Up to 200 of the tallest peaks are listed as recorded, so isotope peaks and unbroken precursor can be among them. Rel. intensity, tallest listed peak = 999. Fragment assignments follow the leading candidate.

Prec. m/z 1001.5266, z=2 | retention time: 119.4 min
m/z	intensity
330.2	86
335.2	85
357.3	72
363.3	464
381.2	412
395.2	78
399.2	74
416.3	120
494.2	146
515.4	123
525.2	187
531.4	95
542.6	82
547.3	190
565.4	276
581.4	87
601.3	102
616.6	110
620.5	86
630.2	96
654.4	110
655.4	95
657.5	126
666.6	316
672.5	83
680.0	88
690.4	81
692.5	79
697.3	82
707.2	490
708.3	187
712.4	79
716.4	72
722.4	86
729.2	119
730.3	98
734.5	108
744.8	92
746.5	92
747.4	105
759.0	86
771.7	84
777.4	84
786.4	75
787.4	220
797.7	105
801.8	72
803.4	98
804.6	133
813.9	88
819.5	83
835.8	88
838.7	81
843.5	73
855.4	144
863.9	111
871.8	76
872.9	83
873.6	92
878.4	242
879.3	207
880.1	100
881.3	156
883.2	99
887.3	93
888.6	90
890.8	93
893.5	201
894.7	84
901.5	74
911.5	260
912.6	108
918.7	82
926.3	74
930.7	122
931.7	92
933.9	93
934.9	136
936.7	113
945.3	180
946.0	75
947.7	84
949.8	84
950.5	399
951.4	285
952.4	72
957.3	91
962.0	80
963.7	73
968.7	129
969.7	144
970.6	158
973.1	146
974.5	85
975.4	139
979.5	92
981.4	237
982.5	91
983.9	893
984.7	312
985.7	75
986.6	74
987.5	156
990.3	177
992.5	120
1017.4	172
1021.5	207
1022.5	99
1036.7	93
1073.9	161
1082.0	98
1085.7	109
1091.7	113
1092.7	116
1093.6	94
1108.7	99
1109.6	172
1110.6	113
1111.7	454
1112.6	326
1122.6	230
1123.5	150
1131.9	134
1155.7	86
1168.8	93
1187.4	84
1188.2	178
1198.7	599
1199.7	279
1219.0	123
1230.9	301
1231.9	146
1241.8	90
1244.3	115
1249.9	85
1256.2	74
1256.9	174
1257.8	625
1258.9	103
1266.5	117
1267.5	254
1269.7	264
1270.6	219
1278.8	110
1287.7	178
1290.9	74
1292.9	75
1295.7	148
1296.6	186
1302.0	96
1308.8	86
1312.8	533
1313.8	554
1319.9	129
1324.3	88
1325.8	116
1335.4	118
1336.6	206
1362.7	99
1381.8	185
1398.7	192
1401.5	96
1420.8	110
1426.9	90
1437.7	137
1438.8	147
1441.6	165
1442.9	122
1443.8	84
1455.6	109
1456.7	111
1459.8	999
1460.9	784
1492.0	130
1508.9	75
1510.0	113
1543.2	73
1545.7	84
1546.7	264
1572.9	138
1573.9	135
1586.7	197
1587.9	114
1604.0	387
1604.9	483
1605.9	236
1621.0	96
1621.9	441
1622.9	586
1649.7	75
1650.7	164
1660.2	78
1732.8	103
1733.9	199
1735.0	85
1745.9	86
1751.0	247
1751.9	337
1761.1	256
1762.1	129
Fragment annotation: 381.2: y(3), 565.4: y(5), 666.6: y(6), 911.5: y(8), 1111.7: y(10), 1198.7: y(11), 1312.8: y(12), 1459.8: y(13), 1572.9: y(14), 1761.1: y(16), 690.4: b(6), 804.6: b(7), 1091.7: b(10), 1508.9: b(14), 1621.9: b(15), 1751.0: b(16), 363.3: y(3)-H2O, 893.5: y(8)-H2O, 1295.7: y(12)-NH3, 672.5: b(6)-H2O, 786.4: b(7)-H2O, 787.4: b(7)-NH3, 873.6: b(8)-H2O, 1604.0: b(15)-H2O, 1604.9: b(15)-NH3, 1733.9: b(16)-NH3, 515.4: a(5), 992.5: precursor-H2O²⁺, 912.6: y(8) isotope, 1112.6: y(10) isotope, 1199.7: y(11) isotope, 1460.9: y(13) isotope, 1573.9: y(14) isotope, 1605.9: b(15)-NH3 isotope, 1735.0: b(16)-NH3 isotope, 1762.1: y(16) isotope
Match: IQTSIFNSISNMTAIEPK(+8)
Estimated confidence: 0.99
Mods: a heavy SILAC label on K18; Error: +2.7 ppm; Explained intensity: 31%; Cleavages seen: 12 of 17; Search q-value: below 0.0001; Protein match: Uncharacterized protein (NWMN_1430, A0A0H3KGP0); Protein positions: 90-107; Measured neutral mass: 2001.039 Da

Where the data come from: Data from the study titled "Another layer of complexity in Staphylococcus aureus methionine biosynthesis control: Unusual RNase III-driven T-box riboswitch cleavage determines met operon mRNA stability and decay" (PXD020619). Organism of origin: Staphylococcus aureus subsp. aureus str. Newman. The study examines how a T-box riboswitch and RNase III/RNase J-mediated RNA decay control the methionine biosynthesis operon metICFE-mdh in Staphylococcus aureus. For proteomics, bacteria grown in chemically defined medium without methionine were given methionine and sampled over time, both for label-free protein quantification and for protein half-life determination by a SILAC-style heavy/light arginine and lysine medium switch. Protein cleavage by trypsin. Method used for fragmentation: CID. Fragments were measured at unit resolution, so match them within 0.5 m/z.